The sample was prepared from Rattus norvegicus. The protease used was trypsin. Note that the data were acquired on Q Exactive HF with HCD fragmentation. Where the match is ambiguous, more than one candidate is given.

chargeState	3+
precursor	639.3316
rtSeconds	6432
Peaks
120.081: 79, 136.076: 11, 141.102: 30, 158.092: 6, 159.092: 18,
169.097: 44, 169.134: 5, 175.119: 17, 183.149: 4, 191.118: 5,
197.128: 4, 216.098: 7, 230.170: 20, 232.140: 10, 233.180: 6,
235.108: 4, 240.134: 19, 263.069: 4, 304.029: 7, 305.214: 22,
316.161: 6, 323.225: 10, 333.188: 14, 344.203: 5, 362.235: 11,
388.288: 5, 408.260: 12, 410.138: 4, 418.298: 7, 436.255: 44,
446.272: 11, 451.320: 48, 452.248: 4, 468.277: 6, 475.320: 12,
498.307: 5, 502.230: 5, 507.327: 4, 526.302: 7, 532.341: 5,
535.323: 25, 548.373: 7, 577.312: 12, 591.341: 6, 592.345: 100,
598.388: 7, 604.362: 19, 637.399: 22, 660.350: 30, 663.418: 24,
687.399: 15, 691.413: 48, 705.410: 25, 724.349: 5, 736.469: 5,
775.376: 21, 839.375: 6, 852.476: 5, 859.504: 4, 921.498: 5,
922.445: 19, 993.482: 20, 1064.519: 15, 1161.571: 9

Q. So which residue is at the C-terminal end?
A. Arginine, R.

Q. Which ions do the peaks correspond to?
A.
y1	175.119
y2	232.140
y3	333.188
y4	446.272
y5	577.312
y6	724.349
y7	839.375
b1	436.255
b2	535.323
b3	592.345
b4	691.413
b6	859.504
y1-NH3	158.092
y3-NH3	316.161
y6-CH4SO	660.350
y7-CH4SO	775.376
y8-CH4SO	922.445
y9-CH4SO	993.482
y10-CH4SO	1064.519
y11-CH4SO	1161.571
a1	408.260
a2	507.327
a4	663.418
int(PA-CO)	141.102
int(PA)	169.097
int(VP-CO)	169.134
int(VP)	197.128
int(PAA)	240.134
int(DM[Oxidation])	263.069
int(FDM[Oxidation])	410.138
int(PAAFD)	502.230
immonium F	120.081
cleaved tag	305.214

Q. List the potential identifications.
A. [TMTpro]-MVGVPAAFDM[Oxidation]MLTGR (confidence 95%)

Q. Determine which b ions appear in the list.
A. b1, b2, b3, b4 and b6.